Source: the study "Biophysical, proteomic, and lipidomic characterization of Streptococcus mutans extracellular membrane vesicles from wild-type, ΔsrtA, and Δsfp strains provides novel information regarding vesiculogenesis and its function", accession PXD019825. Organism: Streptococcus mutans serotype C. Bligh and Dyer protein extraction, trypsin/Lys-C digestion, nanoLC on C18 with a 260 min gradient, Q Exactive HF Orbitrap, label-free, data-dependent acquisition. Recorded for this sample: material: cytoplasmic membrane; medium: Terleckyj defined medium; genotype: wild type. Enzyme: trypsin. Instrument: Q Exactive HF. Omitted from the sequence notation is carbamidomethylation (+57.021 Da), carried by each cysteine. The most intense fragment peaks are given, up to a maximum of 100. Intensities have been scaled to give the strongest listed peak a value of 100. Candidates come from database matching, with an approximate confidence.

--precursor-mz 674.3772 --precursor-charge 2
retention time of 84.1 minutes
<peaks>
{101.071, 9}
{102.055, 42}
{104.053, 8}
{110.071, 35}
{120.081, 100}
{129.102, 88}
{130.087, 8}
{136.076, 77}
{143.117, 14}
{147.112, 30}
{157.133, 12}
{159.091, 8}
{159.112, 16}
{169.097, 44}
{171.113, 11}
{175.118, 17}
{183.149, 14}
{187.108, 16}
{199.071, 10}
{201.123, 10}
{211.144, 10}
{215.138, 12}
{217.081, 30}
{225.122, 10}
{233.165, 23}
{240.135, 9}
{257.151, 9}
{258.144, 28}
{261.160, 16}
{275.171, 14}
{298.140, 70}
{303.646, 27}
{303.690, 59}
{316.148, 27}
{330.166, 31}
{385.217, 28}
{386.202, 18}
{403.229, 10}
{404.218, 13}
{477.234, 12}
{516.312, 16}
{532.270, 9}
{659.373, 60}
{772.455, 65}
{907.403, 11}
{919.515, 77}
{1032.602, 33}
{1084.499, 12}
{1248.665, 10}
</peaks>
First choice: VSELFLE(me)LQQK (probable, 90%)
Monoisotopic mass: 1346.7446 Da
Precursor mass error: -3.5 ppm
Explained intensity: 72%
Cleavages seen: 10 of 10
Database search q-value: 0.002
Protein match: Aldehyde-alcohol dehydrogenase (adhE, A0AAX1K2M4)
Protein's organism: Streptococcus mutans
Measured neutral mass: 1346.740 Da
Order not shown by the fragments: none
Peak labels:
mz,ion
101.071,imm(Q)
102.055,imm(E)
120.081,imm(F)
129.102,y1-18
130.087,y1-17
147.112,y1
159.112,a2
169.097,b2-18
187.108,b2
199.071,int(SE-18)
217.081,int(SE)
233.165,int(LF-28)
257.151,int(LE(me))
258.144,y2-17
261.160,int(LF)
275.171,y2
298.140,b3-18
316.148,b3
330.166,int(SEL)
385.217,y3-18
386.202,y3-17
403.229,y3
404.218,int(FLE(me))
477.234,int(SELF)
516.312,y4
659.373,y5
772.455,y6
919.515,y7
1032.602,y8
1248.665,y10